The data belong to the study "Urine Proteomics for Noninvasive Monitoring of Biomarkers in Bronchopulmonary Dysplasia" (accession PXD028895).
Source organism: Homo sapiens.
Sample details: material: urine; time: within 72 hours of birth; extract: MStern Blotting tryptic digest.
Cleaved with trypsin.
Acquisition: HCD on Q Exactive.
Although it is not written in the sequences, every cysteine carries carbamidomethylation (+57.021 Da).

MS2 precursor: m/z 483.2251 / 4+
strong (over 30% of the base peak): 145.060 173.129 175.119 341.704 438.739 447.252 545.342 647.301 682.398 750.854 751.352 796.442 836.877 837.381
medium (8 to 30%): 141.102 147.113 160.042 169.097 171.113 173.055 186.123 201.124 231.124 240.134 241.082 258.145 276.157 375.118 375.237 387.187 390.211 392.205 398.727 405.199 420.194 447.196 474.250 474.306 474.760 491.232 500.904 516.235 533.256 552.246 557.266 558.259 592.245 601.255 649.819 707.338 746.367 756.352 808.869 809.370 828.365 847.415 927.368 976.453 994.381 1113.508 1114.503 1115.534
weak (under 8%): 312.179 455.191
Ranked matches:
1) GSLGDSDGKHETVNQEEK: 0.99
PTMs: none
Theoretical neutral mass: 1928.8712 Da
Explained intensity: 45%
Cleavages seen: 14 of 17
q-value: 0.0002
Taxon: Homo sapiens
Precursor neutral mass: 1928.871 Da
Order not shown by the fragments: G1-S2, G4-D5, G8-K9
Fragment matches:
| m/z | ion |
|---|---|
| 145.060 | b2 |
| 147.113 | y1 |
| 240.134 | b3-H2O |
| 258.145 | b3 |
| 276.157 | y2 |
| 375.118 | internal GDSD |
| 387.187 | y3-H2O |
| 405.199 | y3 |
| 500.904 | y13^3 |
| 516.235 | y4-NH3 |
| 533.256 | y4 |
| 552.246 | b16^3 |
| 557.266 | y9^2 |
| 558.259 | y15^3 |
| 647.301 | y5 |
| 649.819 | y11^2 |
| 707.338 | y12^2 |
| 746.367 | y6 |
| 750.854 | y13^2 |
| 751.352 | y13^2 iso1 |
| 828.365 | y15-NH3^2 |
| 836.877 | y15^2 |
| 837.381 | y15^2 iso1 |
| 847.415 | y7 |
| 976.453 | y8 |
| 1113.508 | y9 |
| 1114.503 | y9 iso1 |